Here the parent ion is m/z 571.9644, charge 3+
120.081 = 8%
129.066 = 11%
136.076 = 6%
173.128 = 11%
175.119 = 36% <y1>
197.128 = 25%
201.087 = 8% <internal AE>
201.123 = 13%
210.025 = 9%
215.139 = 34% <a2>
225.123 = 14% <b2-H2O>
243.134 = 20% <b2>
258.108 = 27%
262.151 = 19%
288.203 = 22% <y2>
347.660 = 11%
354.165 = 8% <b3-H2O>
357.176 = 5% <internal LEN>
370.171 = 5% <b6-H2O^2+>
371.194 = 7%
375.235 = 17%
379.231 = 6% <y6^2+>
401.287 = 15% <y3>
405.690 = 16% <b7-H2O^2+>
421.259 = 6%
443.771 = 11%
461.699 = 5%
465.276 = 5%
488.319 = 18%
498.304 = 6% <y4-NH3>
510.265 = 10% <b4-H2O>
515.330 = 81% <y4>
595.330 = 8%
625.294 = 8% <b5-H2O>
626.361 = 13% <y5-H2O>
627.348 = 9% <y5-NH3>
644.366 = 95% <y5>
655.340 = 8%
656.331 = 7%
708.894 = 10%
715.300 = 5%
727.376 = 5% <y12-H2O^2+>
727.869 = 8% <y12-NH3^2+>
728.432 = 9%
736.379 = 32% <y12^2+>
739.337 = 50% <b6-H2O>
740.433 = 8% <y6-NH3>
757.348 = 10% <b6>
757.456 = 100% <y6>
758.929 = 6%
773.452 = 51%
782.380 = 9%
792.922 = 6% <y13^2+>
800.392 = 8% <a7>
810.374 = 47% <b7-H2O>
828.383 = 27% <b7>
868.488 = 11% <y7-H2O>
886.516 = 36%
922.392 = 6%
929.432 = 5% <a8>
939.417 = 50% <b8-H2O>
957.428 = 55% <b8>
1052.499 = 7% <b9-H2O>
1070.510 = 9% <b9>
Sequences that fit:
* Q[Deamidated]LERDNAELENLIR	99%
PTMs: deamidation on Q1
Elemental formula: C71H120N22O27
Monoisotopic mass: 1712.8693 Da
Matched intensity: 70%
Bonds covered: 10 of 13
Measured neutral mass: 1712.871 Da
Residues whose order the peaks leave open: E3-N6

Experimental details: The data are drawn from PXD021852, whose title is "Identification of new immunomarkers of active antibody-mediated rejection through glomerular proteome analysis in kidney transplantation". Source organism: Homo sapiens. Digestion enzyme: trypsin. MS instrument: Orbitrap Fusion Lumos.